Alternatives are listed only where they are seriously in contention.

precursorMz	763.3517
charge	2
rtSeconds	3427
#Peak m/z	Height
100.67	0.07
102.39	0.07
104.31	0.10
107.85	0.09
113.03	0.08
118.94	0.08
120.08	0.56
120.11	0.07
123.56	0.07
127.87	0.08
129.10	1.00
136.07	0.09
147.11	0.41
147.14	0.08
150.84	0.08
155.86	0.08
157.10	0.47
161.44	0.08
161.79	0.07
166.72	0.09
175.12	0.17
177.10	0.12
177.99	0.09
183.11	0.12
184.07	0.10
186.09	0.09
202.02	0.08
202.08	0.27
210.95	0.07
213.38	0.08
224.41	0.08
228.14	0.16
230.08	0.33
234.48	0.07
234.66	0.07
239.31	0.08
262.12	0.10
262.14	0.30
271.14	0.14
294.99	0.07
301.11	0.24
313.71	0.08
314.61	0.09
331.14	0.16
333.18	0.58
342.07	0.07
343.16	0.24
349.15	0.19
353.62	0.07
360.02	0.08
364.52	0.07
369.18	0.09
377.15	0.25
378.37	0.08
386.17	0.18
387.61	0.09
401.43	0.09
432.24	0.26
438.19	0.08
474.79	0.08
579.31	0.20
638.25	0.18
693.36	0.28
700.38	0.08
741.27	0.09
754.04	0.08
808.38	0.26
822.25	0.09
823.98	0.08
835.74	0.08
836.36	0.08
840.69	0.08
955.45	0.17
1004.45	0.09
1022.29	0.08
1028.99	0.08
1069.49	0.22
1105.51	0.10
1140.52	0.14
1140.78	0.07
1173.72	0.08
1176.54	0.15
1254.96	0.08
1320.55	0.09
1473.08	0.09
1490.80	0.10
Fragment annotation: [(147.11, "y1+"), (262.14, "y2+"), (333.18, "y3+"), (432.24, "y4+"), (579.31, "y5+"), (693.36, "y6+"), (808.38, "y7+"), (955.45, "y8+"), (1069.49, "y9+"), (1140.52, "y10+"), (157.10, "b1+"), (271.14, "b2+"), (386.17, "b3+"), (129.10, "a1+"), (186.09, "internal AN"), (202.08, "internal ND-CO"), (230.08, "internal ND"), (262.12, "internal NF"), (301.11, "internal NDA"), (377.15, "internal NFD"), (120.08, "Imm-F")]
Ranking:
1) [Carbamyl]-LNDANFDNFVADK, 0.99
Elemental formula: C66H96N18O24
Theoretical neutral mass: 1524.6845 Da
Explained intensity: 51%
Bond coverage: 12 of 12
Protein match: Protein disulfide-isomerase A4 (PDIA4, P13667)
Location: 67-79
Protein's organism: Homo sapiens
Neutral mass: 1524.689 Da

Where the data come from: In terms of species, the sample is from Homo sapiens. Recorded for this sample: clinical group: histologically normal; time: adult; material: lung; extract: basic reversed-phase peptide fractionation; method: basic reversed-phase fractionation, LTQ Orbitrap Velos; fraction: 02. Fragmentation: HCD.